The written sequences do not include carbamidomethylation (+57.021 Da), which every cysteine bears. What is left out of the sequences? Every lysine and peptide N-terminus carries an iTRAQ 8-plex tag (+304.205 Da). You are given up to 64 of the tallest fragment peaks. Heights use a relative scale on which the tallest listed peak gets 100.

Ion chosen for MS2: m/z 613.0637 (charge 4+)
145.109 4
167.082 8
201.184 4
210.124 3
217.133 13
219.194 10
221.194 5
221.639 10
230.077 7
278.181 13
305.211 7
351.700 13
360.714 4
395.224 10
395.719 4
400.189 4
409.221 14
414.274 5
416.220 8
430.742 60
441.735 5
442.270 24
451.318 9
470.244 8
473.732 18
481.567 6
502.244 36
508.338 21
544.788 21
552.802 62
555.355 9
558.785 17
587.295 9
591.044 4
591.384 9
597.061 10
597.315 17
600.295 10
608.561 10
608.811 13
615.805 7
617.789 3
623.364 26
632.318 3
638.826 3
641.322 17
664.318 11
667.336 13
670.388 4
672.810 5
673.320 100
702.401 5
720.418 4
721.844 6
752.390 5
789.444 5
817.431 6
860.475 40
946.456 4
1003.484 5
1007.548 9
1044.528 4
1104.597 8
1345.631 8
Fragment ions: y1+ at 451.318; y2+ at 508.338; y3+ at 623.364; y4+ at 720.418; y4++ at 360.714; y5+ at 789.444; y5++ at 395.224; y6+ at 860.475; y6++ at 430.742; y7+ at 1007.548; y8+ at 1104.597; y8++ at 552.802; y10++ at 638.826; y11++ at 667.336; y13++ at 752.390; b1+ at 442.270; b1++ at 221.639; b2+ at 555.355; b2++ at 278.181; b3++ at 351.700; b4++ at 416.220; b5+ at 946.456; b5++ at 473.732; b6+ at 1003.484; b6++ at 502.244; b7++ at 558.785; b8++ at 587.295; b9++ at 615.805; b10+ at 1345.631; b10++ at 673.320; b11++ at 721.844; b10-H2O++ at 664.318; a1+ at 414.274; parent-CH4SO++++ at 597.061; parent-H2O++++ at 608.561; parent-NH3++++ at 608.811; internal S[Dehydrated]P at 167.082; internal GGD at 230.077; cleaved tag at 305.211; parent-CH4SO++++ isotope at 597.315
Top hit: HLM[Oxidation]EDGLGGDPFAS[Dehydrated]PDGK (90%)
Precursor error: +2.1 ppm; From protein: Iron starvation induced protein (ISIP1, B7GA90); Residues: 310-327; Species: Phaeodactylum tricornutum; Neutral mass: 2448.226 Da; Order not fixed by the main ion series: none

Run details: Derived from Phaeodactylum tricornutum. The enzyme used for digestion was trypsin. Analysis was carried out on LTQ Orbitrap Velos.